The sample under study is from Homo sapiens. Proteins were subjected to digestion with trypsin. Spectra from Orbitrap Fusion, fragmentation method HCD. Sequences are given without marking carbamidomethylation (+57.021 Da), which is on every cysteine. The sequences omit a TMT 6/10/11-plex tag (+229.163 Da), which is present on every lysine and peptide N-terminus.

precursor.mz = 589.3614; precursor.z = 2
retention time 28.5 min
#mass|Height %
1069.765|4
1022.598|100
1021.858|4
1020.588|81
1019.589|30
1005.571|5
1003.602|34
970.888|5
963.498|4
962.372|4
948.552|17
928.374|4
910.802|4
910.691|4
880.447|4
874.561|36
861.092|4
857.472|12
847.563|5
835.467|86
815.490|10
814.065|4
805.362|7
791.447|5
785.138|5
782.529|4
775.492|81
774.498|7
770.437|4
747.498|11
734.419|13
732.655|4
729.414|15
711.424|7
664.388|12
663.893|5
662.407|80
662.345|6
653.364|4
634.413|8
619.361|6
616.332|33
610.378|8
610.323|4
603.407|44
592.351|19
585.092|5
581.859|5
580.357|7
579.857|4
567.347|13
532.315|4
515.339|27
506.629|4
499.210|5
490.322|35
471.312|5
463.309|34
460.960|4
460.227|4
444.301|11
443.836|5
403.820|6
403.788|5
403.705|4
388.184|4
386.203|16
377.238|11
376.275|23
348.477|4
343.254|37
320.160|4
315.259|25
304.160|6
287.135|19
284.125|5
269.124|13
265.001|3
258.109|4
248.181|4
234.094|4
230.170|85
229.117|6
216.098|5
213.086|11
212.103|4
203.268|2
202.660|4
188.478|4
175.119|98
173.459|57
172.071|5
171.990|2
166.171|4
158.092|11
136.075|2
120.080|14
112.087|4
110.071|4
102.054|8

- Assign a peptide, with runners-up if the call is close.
  ITAFIVER
Posterior probability: 0.99

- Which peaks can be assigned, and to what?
  Imm-E = 102.054; Imm-R-NH3 = 112.087; Imm-F = 120.080; y1-NH3 = 158.092; y1 = 175.119; cleaved tag = 230.170; y2-NH3 = 287.135; y2 = 304.160; a1 = 315.259; internal-TAF = 320.160; b1 = 343.254; y3-NH3 = 386.203; b2 = 444.301; b3 = 515.339; precursor-H2O²⁺ = 580.357; a4 = 634.413; b4 = 662.407; y6 = 734.419; a5 = 747.498; b5 = 775.492; y7 = 835.467; b6 = 874.561; b7 = 1003.602
Probable second peptide in the scan: AWEIQEATFSK (3+), giving y1 = 376.275; y2 = 463.309; y3 = 610.378; b3 = 616.332; y4 = 711.424; b4 = 729.414; b5 = 857.472